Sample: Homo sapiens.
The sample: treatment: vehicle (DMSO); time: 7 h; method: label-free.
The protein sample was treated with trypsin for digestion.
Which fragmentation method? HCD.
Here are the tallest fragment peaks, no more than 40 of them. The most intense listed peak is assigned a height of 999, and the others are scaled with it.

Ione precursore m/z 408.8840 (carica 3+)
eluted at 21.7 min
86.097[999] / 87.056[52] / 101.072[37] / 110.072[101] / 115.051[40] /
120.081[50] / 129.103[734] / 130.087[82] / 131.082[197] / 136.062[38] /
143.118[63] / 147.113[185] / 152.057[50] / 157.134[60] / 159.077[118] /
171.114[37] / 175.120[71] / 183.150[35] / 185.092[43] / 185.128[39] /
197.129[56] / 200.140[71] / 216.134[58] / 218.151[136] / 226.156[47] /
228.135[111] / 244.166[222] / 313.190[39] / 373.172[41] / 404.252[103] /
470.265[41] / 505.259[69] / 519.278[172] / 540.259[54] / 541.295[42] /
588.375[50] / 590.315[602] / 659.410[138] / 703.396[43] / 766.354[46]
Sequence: SKPSFHAPEPK
How sure: very strong, 99%
Molecular formula: C56H85N15O16; Theoretical neutral mass: 1223.6299 Da; Precursor mass error: +0.2 ppm; Share of listed intensity explained: 32%; Cleavages seen: 6 of 10; Order not shown by the fragments: S1-K2, S4-H6, P8-E9
Assigned peaks:
y1-H2O 129.103
y2 244.166
y1 147.113
immonium H 110.072
y1-NH3 130.087
y9++ 505.259
b2 216.134
immonium F 120.081
y2-H2O 226.156
y5 541.295
y4 470.265
b3 313.190